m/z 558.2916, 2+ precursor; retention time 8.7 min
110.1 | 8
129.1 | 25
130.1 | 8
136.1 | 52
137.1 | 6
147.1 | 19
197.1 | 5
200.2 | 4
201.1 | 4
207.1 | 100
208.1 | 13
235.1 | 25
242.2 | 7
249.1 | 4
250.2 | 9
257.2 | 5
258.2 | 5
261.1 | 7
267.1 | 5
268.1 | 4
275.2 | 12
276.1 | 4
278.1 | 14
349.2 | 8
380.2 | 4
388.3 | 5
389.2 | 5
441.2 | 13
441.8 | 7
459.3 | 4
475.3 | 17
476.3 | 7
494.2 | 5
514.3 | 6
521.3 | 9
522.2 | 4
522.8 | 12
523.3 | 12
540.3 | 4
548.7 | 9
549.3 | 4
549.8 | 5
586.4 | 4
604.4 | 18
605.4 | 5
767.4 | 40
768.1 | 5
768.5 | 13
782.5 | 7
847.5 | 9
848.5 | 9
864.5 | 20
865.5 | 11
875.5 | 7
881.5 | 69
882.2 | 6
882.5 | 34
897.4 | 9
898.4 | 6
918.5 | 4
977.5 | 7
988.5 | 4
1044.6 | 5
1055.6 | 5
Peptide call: AYNYESLKK (prob. 99%)
Chemical formula: C51H78N12O16
Mass error: +2.5 ppm
Explained intensity: 62%
Cleavages seen: 8 of 8
Source protein: Glycosyl transferase family 2 (Nmar_0165, A9A1U0)
Neutral mass: 1114.569 Da
Order not shown by the fragments: none
Explained peaks:
mz,ion
207.1,a2
881.5,y7
136.1,Y immonium
767.4,y6
129.1,y1-H2O
235.1,b2
864.5,y7-NH3
147.1,y1
604.4,y5
475.3,y4
441.2,y7^2
275.2,y2
523.3,y8^2
865.5,y7-NH3 iso1
349.2,b3
476.3,y4 iso1
258.2,y2-NH3
257.2,y2-H2O
1044.6,y8
388.3,y3
605.4,y5 iso1
494.2,b4-H2O
586.4,y5-H2O
549.3,precursor-H2O^2

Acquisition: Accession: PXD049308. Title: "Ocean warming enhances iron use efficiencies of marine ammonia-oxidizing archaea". The sample was prepared from Nitrosopumilus maritimus SCM1. Sample details: strain: SCM1; material: whole cells; medium: trace metal clean medium with 1 mM ammonia. Proteolysis: trypsin. Instrument = Orbitrap Fusion. Fragment tolerance: 0.5 m/z.